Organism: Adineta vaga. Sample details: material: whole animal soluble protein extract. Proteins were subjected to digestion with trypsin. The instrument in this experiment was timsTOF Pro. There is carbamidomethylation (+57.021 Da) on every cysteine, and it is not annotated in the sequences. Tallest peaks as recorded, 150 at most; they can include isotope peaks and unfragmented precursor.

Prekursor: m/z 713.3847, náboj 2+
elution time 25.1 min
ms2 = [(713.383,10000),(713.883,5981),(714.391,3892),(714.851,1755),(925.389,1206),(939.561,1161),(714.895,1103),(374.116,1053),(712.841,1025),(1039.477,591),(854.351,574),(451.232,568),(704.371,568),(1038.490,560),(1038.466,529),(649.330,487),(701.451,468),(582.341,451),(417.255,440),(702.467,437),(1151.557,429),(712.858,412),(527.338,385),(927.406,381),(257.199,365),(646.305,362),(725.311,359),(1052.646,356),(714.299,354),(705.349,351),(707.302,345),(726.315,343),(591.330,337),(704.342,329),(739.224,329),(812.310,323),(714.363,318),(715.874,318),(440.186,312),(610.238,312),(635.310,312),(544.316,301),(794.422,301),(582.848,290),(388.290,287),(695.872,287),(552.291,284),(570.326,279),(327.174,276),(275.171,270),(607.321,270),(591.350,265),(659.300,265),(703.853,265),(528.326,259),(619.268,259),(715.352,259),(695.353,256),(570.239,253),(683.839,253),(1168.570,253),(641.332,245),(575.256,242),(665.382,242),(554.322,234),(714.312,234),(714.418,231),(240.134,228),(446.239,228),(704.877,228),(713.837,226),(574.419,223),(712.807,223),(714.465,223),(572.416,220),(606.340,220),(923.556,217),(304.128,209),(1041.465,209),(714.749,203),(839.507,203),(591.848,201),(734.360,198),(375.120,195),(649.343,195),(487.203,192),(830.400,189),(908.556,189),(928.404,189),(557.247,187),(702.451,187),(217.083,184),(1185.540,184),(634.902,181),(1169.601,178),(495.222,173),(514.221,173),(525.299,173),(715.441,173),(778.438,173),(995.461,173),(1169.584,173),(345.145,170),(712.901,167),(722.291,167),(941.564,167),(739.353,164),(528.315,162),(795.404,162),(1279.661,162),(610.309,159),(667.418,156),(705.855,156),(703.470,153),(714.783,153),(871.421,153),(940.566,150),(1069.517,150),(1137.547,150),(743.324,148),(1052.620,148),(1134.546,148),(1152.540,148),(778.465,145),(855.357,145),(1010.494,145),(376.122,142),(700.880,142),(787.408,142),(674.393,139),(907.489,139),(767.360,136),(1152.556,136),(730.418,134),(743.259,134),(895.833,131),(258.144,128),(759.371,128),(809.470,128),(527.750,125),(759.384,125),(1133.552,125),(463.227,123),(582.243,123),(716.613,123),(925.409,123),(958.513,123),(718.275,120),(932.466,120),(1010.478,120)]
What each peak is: no ion series assigned
Proposed peptides: no reliable match
Precursor neutral mass: 1424.755 Da